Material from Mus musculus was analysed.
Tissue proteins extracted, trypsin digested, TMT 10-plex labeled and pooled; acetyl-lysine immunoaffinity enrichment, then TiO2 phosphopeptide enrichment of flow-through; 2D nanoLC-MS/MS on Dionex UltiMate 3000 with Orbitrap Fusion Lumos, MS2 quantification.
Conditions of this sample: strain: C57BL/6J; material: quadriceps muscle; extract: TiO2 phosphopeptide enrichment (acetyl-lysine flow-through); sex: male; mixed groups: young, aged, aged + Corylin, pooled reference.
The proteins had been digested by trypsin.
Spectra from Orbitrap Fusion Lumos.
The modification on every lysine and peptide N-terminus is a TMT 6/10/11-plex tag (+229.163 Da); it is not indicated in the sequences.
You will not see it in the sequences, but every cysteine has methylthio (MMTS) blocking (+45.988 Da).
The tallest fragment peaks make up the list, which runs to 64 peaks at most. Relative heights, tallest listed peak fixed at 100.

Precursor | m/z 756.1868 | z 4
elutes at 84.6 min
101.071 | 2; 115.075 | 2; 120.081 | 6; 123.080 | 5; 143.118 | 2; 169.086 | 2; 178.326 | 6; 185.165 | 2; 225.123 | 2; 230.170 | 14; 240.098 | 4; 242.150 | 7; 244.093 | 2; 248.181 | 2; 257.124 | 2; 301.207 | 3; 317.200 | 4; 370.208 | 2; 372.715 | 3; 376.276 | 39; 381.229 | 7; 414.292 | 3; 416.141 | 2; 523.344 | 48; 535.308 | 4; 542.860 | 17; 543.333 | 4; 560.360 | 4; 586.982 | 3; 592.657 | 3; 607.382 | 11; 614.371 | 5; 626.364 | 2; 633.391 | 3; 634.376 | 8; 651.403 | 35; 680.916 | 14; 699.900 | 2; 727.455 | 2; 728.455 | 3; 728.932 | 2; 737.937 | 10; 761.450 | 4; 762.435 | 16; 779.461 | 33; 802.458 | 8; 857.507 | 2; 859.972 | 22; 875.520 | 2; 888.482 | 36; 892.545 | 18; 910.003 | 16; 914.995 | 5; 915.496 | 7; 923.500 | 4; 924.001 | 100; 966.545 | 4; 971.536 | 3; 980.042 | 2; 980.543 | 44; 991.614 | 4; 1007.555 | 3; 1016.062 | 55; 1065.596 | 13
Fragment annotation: y1 376.276; y2 523.344; y3 651.403; y4 779.461; y5 892.545; y6 991.614; b1 301.207; b2 414.292; b3 543.333; b4 614.371; b5 727.455; b6^2 542.860; b7^2 607.382; b8^2 680.916; b9^2 737.937; b10^2 802.458; b11^2 859.972; b12^2 888.482; b13^2 924.001; b14^2 980.543; b15^2 1016.062; b16^2 1065.596; y3-18 633.391; y3-17 634.376; y4-18 761.450; y4-17 762.435; y5-17 875.520; b9-18^2 728.932; b13-18^2 914.995; b13-17^2 915.496; b14-18^2 971.536; b15-17^2 1007.555; int. LQ 242.150; int. NE 244.093; int. QQ 257.124; int. LQQ 370.208; int. NEDG 416.141; immonium Q 101.071; immonium F 120.081; whole tag 230.170
Proposed sequence: AIEALKEFNEDGALAVLQQFK, probability 0.99
Modified residues: only the fixed ones | Molecular formula: C130[13C]12H228N29[15N]3O39 | Theoretical neutral mass: 3020.7155 Da | Error: +0.9 ppm | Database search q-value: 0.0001 | Source protein: Heterogeneous nuclear ribonucleoprotein Q (Syncrip, Q7TMK9) | Protein positions: 61-81 | Organism: Mus musculus | Order not fixed by the main ion series: none